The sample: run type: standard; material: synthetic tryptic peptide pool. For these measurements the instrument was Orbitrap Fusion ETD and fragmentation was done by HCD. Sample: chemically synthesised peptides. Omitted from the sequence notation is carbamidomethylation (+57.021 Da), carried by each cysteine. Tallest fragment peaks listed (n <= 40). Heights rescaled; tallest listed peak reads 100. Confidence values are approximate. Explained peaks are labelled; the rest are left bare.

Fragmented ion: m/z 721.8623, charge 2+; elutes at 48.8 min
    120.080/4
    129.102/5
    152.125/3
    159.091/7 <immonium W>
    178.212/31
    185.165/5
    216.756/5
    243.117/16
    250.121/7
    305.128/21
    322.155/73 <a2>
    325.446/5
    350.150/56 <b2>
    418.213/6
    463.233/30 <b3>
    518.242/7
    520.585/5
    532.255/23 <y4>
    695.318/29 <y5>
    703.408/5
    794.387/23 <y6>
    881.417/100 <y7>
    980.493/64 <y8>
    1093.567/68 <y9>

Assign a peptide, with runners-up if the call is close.
WYLVSVYPEMR (0.99)

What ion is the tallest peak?
m/z 881.417 = y7; the last 7 residues (SVYPEMR), charge 1+.